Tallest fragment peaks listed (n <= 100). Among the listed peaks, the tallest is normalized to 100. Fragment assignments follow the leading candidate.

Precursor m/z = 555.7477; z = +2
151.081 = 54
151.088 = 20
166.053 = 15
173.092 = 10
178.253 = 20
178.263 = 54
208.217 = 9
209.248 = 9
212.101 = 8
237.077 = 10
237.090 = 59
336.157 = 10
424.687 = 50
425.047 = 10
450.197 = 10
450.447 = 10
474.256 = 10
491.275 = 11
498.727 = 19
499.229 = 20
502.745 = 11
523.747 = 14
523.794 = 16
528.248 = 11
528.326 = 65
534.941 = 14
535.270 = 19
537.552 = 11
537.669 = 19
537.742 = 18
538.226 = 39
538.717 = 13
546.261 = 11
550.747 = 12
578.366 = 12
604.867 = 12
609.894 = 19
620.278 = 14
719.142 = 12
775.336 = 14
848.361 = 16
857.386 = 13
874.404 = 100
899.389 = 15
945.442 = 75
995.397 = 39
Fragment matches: {"874.40": "b8", "945.44": "b9", "237.09": "y2", "499.23": "y9^2 13C", "498.73": "y9^2", "899.39": "y8", "166.05": "y1", "775.34": "b7", "523.75": "precursor-CH4SO^2", "450.20": "y8^2", "173.09": "y2-CH4SO", "336.16": "y3", "212.10": "b2"}
Possible sequences:
1) NPPDHDVVAM(ox): near certain
Modified residues: oxidation on M10 | Chemical formula: C46H71N13O17S | Error: -0.3 ppm | Share of listed intensity explained: 36% | Backbone bonds with an ion: 5 of 9 | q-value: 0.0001 | Taxon: Homo sapiens | Neutral mass: 1109.481 Da

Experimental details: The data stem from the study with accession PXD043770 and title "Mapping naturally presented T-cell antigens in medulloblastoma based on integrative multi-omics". The sample originates from Homo sapiens. Sample conditions: material: brain tumor tissue; clinical group: medulloblastoma; extract: HLA class I immunoprecipitation (W6/32). There was no protease digestion in this experiment. MS2 spectra: CID, acquired on Orbitrap Fusion Lumos.